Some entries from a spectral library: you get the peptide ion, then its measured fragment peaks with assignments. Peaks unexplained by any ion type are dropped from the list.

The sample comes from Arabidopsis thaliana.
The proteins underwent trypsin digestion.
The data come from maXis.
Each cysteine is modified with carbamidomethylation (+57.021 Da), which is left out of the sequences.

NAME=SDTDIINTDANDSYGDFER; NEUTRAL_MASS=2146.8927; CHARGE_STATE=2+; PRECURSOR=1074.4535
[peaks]
304.163|108 [y2]
419.139|326 [b4]
451.226|185 [y3]
504.228|252 [a5]
532.222|869 [b5]
617.314|96 [a6]
623.278|346 [y5]
627.297|238 [b6-H2O]
645.308|516 [b6]
741.339|98 [b7-H2O]
759.344|203 [b7]
808.846|112 [y14^2]
842.384|55 [b8-H2O]
860.397|312 [b8]
873.381|145 [y7]
957.406|182 [b9-H2O]
975.418|169 [b9]
1065.443|612 [precursor-H2O^2]
1102.446|130 [y9]
1160.506|98 [b11]
1173.475|243 [y10]
1288.500|208 [y11]
1289.505|254 [y11 isotope]
1389.556|551 [y12]
1503.593|1000 [y13]
1616.685|467 [y14]
1697.678|80 [b16]
END
Certainty: very high, 99%

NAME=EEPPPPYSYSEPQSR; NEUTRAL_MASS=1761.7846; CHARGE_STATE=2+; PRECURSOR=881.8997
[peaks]
425.205|21 [a4]
453.203|45 [b4]
487.260|44 [y4]
655.806|114 [y11^2]
686.307|19 [y6-NH3]
704.328|75 [y12^2]
752.857|1000 [y13^2]
866.399|60 [y7]
1213.547|21 [y10]
1310.604|89 [y11]
1407.654|64 [y12]
END
Certainty: very high, 99%

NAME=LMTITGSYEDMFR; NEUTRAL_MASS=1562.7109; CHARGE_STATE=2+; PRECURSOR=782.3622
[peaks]
217.136|136 [a2]
245.131|118 [b2]
328.171|174 [b3-H2O]
346.177|307 [b3]
441.251|88 [b4-H2O]
453.226|161 [y3]
697.294|118 [y5]
860.365|163 [y6]
947.383|116 [y7]
1004.411|713 [y8]
1105.461|1000 [y9]
1218.545|149 [y10]
1319.600|112 [y11]
END
Certainty: very high, 99%